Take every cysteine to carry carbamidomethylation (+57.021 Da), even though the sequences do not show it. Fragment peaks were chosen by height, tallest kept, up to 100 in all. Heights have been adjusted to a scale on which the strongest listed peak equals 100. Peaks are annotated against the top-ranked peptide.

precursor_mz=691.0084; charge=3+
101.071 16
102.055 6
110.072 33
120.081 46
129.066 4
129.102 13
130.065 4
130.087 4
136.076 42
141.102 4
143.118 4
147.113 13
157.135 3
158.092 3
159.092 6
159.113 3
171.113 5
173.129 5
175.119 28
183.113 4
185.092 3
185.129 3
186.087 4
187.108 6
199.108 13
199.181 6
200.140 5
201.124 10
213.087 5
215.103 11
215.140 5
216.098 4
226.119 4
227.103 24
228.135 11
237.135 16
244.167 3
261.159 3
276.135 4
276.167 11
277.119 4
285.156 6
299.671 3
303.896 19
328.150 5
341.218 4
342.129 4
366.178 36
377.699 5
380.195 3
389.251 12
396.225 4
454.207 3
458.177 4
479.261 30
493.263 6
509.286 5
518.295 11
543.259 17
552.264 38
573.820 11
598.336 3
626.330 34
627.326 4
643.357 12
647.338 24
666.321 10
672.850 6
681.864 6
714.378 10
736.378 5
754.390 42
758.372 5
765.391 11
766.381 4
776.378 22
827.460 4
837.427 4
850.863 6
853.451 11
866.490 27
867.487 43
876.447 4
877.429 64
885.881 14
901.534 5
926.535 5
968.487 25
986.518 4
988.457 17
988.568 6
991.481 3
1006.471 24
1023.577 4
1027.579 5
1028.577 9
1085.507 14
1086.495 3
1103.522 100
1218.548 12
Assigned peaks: y9 at 1103.52 | y7 at 877.43 | imm F at 120.08 | b6 at 754.39 | y9^2 at 552.26 | b3 at 366.18 | b5 at 626.33 | imm H at 110.07 | b4 at 479.26 | y1 at 175.12 | b8 at 968.49 | y8 at 1006.47 | internal PE at 227.10 | y5 at 647.34 | y6 at 776.38 | y9-H2O^2 at 543.26 | y8-H2O at 988.46 | imm Q at 101.07 | b2 at 237.14 | y9-H2O at 1085.51 | internal PE-CO at 199.11 | y10 at 1218.55 | y3 at 389.25 | y4 at 518.30 | b7 at 853.45 | internal VD at 215.10 | internal QV at 228.14 | y2 at 276.17 | imm E at 102.06 | internal VD-CO at 187.11 | b6^2 at 377.70 | internal QV-CO at 200.14 | internal IT at 215.14 | internal PET at 328.15 | b6-H2O at 736.38 | y6-H2O at 758.37 | internal DP at 213.09 | internal FQ at 276.14 | internal DPE at 342.13 | internal IF at 261.16 | internal HEI at 380.20 | y9-NH3 at 1086.50 | internal DP-CO at 185.09 | a5 at 598.34 | y1-NH3 at 158.09
Sequence: VHEIFQVDPETEQ(deam)EITR, probability 0.99
PTMs: deamidation on Q13 | Calculated mass: 2069.9906 Da | Error: +6.2 ppm | Bonds covered: 15 of 16 | Protein match: Envoplakin (EVPL, Q92817) | Protein's organism: Homo sapiens | Precursor neutral mass: 2070.003 Da | Order taken from the database: V1-H2

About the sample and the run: Sampled organism(s): Homo sapiens. Sample details: material: stimulated saliva; extract: LysC and trypsin digest; method: nano-LC C18 reversed phase, Q Exactive HF, top12 DDA HCD. Digestion: trypsin. Tandem mass spectra were obtained by HCD.